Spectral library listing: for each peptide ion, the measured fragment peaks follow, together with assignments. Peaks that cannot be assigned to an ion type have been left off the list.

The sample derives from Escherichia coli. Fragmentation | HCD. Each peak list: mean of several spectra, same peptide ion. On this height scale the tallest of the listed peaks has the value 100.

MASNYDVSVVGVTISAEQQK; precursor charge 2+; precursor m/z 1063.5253
1060.563 (100) <y(10)>
1159.633 (82) <y(11)>
1345.730 (63) <y(13)>
690.343 (62) <y(6)>
904.474 (59) <y(8)>
603.311 (27) <y(5)>
532.272 (25) <y(4)>
803.426 (22) <y(7)>
385.219 (20) <y(3)-H2O>
480.171 (20) <internal SNYD>
1559.807 (19) <y(15)>
567.222 (18) <b(5)>
386.204 (18) <y(3)-NH3>
1258.703 (18) <y(12)>
403.229 (18) <y(3)>
202.082 (17) <internal SN>
1003.541 (17) <y(9)>
682.248 (16) <b(6)>
1444.796 (16) <y(14)>
665.227 (15) <b(6)-NH3>
129.102 (15) <y(1)-H2O>
781.316 (14) <b(7)>
258.143 (13) <y(2)-NH3>
764.295 (12) <b(7)-NH3>
404.157 (10) <b(4)>
175.089 (10) <a(2)>
393.138 (8) <internal NYD>
136.076 (7) <imm. Y>
Confidence: almost certain, 99%